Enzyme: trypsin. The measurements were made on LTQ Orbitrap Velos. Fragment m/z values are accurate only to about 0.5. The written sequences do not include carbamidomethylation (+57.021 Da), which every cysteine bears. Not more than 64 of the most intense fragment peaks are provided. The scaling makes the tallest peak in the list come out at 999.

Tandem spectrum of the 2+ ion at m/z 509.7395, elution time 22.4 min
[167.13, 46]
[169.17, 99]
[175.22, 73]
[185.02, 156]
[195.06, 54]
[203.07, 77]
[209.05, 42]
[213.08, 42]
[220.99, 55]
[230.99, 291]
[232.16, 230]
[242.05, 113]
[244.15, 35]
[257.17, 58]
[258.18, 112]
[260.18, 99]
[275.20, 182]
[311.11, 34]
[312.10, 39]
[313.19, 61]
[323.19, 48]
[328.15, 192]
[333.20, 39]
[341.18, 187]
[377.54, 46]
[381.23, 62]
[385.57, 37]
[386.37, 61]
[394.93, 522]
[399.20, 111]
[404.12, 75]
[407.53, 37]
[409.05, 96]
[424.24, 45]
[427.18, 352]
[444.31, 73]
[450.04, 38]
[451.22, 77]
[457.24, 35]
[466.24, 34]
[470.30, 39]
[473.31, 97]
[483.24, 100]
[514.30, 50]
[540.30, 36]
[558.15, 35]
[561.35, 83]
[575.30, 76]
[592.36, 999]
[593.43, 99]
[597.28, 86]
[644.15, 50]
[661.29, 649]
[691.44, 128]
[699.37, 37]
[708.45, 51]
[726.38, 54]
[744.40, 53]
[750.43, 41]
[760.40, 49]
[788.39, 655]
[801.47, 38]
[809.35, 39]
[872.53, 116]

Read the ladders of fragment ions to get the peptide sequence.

The precursor ion at m/z 509.7395 carries charge 2+, so its neutral mass is 1017.464 Da.

For the y series, read from the C-terminus and start from water plus a proton (19.018):
y2 275.20: +256.18 = a gap consistent with K/Q + K/Q
y ion 592.36: +317.16 = possibly M + W (order not shown)
y ion 691.44: +99.08 = V
y ion 788.39: +96.95 = P
Difference between MH+ and the last y ion: 230.08 = possibly D + D, or E + T, or M + V (order not shown)

b series from the N-terminal end, starting value H+ (1.007):
b2 230.99: +229.98 = possibly D + D, or E + T, or M + V (order not shown)
b3 328.15: +97.16 = P
b4 427.18: +99.03 = V
b5 514.30: +87.12 = S
b7 744.40: +230.10 = possibly D + D, or E + T, or M + V (order not shown)
b8 872.53: +128.13 = K/Q
The last b ion falls 127.93 short of MH+ minus water, which corresponds to K/Q

Together the steps give <gap 229.98>PVS<gap 230.10>(K/Q)(K/Q), with each open stretch written as its mass.

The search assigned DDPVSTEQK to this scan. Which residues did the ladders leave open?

229.98 = DD (calculated 230.054)
230.10 = TE (calculated 230.090)
Total: 1017.461 Da calculated, 1017.464 Da from the precursor.

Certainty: 0.99
Labelled peaks: 275.20: y2, 592.36: y5, 691.44: y6, 788.39: y7, 394.93: y7++, 230.99: b2, 328.15: b3, 427.18: b4, 514.30: b5, 744.40: b7, 872.53: b8, 257.17: y2-H2O, 258.18: y2-NH3, 575.30: y5-NH3, 213.08: b2-H2O, 597.28: b6-H2O, 726.38: b7-H2O, 203.07: a2, 399.20: a4, 593.43: y5 iso1